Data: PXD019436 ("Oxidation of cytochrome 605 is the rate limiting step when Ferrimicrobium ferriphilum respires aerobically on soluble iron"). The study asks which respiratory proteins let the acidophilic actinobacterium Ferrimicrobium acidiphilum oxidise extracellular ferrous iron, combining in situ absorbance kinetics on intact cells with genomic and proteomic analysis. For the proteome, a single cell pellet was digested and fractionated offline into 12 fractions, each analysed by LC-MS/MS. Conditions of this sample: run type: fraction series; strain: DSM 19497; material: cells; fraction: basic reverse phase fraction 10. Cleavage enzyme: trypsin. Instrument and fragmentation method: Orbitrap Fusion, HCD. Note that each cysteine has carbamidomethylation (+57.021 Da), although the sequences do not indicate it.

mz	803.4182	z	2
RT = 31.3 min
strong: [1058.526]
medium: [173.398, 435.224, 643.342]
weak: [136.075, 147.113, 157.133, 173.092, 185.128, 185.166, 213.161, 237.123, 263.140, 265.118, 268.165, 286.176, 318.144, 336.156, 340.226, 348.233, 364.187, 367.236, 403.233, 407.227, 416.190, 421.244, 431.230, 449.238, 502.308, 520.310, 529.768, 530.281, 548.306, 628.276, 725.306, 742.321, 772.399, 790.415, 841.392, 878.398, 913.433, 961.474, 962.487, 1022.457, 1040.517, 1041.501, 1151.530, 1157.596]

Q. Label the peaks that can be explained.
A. y1 at 147.113, y6 at 643.342, y7 at 790.415, y9 at 961.474, y10 at 1058.526, y10++ at 529.768, y11 at 1157.596, b2 at 185.128, b3 at 286.176, b4 at 449.238, b5 at 548.306, y7-H2O at 772.399, y10-H2O at 1040.517, y10-NH3 at 1041.501, b3-H2O at 268.165, b4-H2O at 431.230, a2 at 157.133, a4 at 421.244, a5 at 520.310, internal-AT at 173.092, internal-TY-CO at 237.123, internal-YV at 263.140, internal-TY at 265.118, internal-ATY-H2O at 318.144, internal-ATY at 336.156, internal-TYV at 364.187, internal-PGNF at 416.190, internal-ATYV at 435.224, internal-PGNFPD at 628.276, imm(Y) at 136.075

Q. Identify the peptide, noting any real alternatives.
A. IATYVPGNFPDNVAK - 0.99

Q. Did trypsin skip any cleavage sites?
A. It has none.

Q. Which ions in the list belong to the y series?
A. y1, y6, y7, y9, y10 and y11.

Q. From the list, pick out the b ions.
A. b2, b3, b4 and b5.

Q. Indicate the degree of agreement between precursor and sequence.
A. Compared with the calculated m/z (803.4172), the error amounts to +1.2 ppm.